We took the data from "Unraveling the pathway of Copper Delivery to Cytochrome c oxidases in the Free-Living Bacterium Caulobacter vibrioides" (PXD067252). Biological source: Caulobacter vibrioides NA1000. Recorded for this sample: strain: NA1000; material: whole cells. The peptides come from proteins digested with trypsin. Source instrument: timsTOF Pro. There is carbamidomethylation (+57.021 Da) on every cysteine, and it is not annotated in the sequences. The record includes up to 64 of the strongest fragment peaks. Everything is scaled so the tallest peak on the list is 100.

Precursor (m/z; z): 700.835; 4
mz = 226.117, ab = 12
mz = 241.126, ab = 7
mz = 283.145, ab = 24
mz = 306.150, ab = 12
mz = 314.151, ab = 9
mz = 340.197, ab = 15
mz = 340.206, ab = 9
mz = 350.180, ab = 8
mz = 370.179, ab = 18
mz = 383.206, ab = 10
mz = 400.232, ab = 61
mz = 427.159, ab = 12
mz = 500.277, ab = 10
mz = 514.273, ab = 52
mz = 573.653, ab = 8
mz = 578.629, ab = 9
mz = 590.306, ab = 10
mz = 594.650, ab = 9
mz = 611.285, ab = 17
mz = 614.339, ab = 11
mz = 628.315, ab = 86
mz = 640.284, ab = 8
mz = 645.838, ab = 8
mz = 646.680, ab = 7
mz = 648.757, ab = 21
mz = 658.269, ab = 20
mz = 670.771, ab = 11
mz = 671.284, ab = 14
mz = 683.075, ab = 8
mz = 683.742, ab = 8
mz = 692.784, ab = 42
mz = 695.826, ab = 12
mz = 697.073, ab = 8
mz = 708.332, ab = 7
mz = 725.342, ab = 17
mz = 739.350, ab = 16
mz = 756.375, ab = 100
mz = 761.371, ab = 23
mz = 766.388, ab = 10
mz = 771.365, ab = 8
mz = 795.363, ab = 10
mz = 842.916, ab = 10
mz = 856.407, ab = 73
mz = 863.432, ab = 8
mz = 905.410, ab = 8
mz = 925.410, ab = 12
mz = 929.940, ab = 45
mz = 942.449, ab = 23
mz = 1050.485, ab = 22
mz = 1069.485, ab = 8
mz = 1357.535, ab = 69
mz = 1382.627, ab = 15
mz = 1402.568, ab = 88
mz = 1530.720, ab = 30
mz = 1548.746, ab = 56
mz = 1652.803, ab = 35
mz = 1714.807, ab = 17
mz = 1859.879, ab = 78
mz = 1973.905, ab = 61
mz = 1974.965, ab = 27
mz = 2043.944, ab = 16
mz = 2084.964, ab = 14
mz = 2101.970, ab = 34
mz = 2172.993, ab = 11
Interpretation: GSNKLNANYDRDTVYFDAGANNPQR
Chance of being right: 0.90
Alternative assignments: none close
Chemical formula: C118H178N38O42 | Calculated monoisotopic mass: 2799.2961 Da | Explained intensity: 49% | Cleavages seen: 11 of 24 | Protein: TonB-dependent receptor (CCNA_02048, A0A0H3C9P0) | Order taken from the database: G1-L5, N6-T13, P23-R25
Annotated peaks:
mz = 226.117, ab = 12, id = int. PQ
mz = 241.126, ab = 7, id = none
mz = 283.145, ab = 24, id = none
mz = 306.150, ab = 12, id = y5-NH3++
mz = 314.151, ab = 9, id = none
mz = 340.197, ab = 15, id = none
mz = 340.206, ab = 9, id = none
mz = 350.180, ab = 8, id = y6++
mz = 370.179, ab = 18, id = none
mz = 383.206, ab = 10, id = y3-NH3+
mz = 400.232, ab = 61, id = y3+
mz = 427.159, ab = 12, id = none
mz = 500.277, ab = 10, id = b5+
mz = 514.273, ab = 52, id = y4+
mz = 573.653, ab = 8, id = none
mz = 578.629, ab = 9, id = none
mz = 590.306, ab = 10, id = none
mz = 594.650, ab = 9, id = none
mz = 611.285, ab = 17, id = y5-NH3+
mz = 614.339, ab = 11, id = none
mz = 628.315, ab = 86, id = y5+
mz = 640.284, ab = 8, id = none
mz = 645.838, ab = 8, id = none
mz = 646.680, ab = 7, id = none
mz = 648.757, ab = 21, id = none
mz = 658.269, ab = 20, id = none
mz = 670.771, ab = 11, id = none
mz = 671.284, ab = 14, id = none
mz = 683.075, ab = 8, id = none
mz = 683.742, ab = 8, id = none
mz = 692.784, ab = 42, id = none
mz = 695.826, ab = 12, id = none
mz = 697.073, ab = 8, id = none
mz = 708.332, ab = 7, id = none
mz = 725.342, ab = 17, id = b13++
mz = 739.350, ab = 16, id = y7-NH3+
mz = 756.375, ab = 100, id = y7+
mz = 761.371, ab = 23, id = none
mz = 766.388, ab = 10, id = none
mz = 771.365, ab = 8, id = none
mz = 795.363, ab = 10, id = none
mz = 842.916, ab = 10, id = none
mz = 856.407, ab = 73, id = b15++
mz = 863.432, ab = 8, id = none
mz = 905.410, ab = 8, id = none
mz = 925.410, ab = 12, id = y9-NH3+
mz = 929.940, ab = 45, id = b16++
mz = 942.449, ab = 23, id = y9+
mz = 1050.485, ab = 22, id = none
mz = 1069.485, ab = 8, id = none
mz = 1357.535, ab = 69, id = none
mz = 1382.627, ab = 15, id = none
mz = 1402.568, ab = 88, id = none
mz = 1530.720, ab = 30, id = b14-H2O+
mz = 1548.746, ab = 56, id = b14+
mz = 1652.803, ab = 35, id = none
mz = 1714.807, ab = 17, id = none
mz = 1859.879, ab = 78, id = none
mz = 1973.905, ab = 61, id = b17+
mz = 1974.965, ab = 27, id = none
mz = 2043.944, ab = 16, id = none
mz = 2084.964, ab = 14, id = none
mz = 2101.970, ab = 34, id = b19+
mz = 2172.993, ab = 11, id = b20+